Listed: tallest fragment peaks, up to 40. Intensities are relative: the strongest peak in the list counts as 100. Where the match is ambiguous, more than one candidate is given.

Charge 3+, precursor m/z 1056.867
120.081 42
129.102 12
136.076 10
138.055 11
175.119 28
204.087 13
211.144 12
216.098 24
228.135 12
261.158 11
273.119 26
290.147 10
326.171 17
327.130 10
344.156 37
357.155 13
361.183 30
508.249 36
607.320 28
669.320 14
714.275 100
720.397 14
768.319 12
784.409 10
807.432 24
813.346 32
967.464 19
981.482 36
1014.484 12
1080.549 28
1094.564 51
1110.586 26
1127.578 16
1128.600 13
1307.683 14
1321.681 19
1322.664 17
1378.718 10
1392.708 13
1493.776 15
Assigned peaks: 175.119 y1; 361.183 y3; 508.249 y4; 607.320 y5; 720.397 y6; 807.432 y7; 981.482 y8; 1094.564 y9; 1321.681 y11; 1493.776 y13; 216.098 b2; 273.119 b3; 344.156 b4; 669.320 b7; 1014.484 b10; 1127.578 b11; 327.130 b4-NH3; 211.144 int. PL; 228.135 int. NI; 261.158 int. FL; 326.171 int. PLD; 120.081 imm. F
Candidate: SQGAPLDPTFLFQC(+57.02)ITANIIC(+71.04)SIVFGER
Confidence: 0.90
Chemical formula: C142H222N36O42S2
Share of listed intensity explained: 59%
Cleavages seen: 16 of 27
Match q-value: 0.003
Protein's organism: Mus musculus
Measured neutral mass: 3167.579 Da
Order not fixed by the main ion series: S1-Q2, P5-D7, P8-F10, F12-I15, T16-A17, N18-I19, G26-E27

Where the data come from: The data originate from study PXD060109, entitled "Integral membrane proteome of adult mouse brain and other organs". Taxon: Mus musculus. Recorded for this sample: genotype: wild type; material: lung; extract: integral membrane fraction (carbonate-extracted); time: adult. Digestion was done with trypsin.